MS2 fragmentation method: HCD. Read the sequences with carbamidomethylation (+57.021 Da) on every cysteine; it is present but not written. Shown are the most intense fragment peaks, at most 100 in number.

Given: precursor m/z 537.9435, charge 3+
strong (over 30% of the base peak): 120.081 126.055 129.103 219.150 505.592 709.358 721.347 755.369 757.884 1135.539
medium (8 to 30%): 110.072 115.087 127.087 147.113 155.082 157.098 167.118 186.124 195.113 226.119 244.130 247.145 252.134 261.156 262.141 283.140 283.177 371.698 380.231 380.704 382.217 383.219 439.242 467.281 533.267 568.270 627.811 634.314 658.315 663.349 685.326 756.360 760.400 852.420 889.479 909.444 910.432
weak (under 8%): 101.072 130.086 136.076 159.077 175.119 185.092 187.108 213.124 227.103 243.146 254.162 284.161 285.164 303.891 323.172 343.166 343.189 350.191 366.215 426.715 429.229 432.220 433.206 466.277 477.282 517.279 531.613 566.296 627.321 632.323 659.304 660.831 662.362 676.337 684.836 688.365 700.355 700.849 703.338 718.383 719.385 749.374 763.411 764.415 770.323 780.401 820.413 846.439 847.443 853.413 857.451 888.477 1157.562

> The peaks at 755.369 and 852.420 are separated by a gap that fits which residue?
With a residue mass of 97.053, proline (P) matches the gap of 97.051.

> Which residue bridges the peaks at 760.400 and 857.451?
That is a gap of 97.051, so it matches proline (P) (residue mass 97.053).

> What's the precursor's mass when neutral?
1610.809 Da, from (m/z − 1.00728) × 3.

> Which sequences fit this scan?
PPPGKPQ[+0.9840]GPPPQGDNK (confidence 0.99)

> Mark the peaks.
709.358 = y(14)++ | 757.884 = y(15)++ | 129.103 = y(1)-H2O | 505.592 = y(15)+++ | 1135.539 = y(11) | 755.369 = y(7) | 283.177 = internal-PGK | 658.315 = y(6) | 261.156 = y(2) | 380.231 = internal-PPGK | 195.113 = b(2) | 244.130 = y(2)-NH3 | 380.704 = b(8)++ | 167.118 = a(2) | 909.444 = y(9) | 147.113 = y(1) | 252.134 = internal-PPG | 371.698 = b(8)-H2O++ | 283.140 = internal-PQG | 760.400 = b(8) | 852.420 = y(8) | 568.270 = y(11)++ | 429.229 = b(9)++ | 323.172 = internal-PPQ | 477.282 = b(5) | 700.849 = y(14)-NH3++ | 632.323 = y(12)++ | 433.206 = y(4) | 243.146 = y(2)-H2O | 517.279 = b(11)-H2O++ | 101.072 = imm Q | 749.374 = y(15)-NH3++ | 700.355 = y(14)-H2O++ | 130.086 = y(1)-NH3 | 676.337 = b(14)++ | 566.296 = internal-PGKPQ[+0.9840]G | 426.715 = y(8)++ | 857.451 = b(9) | 343.189 = b(7)-H2O++ | 660.831 = y(13)++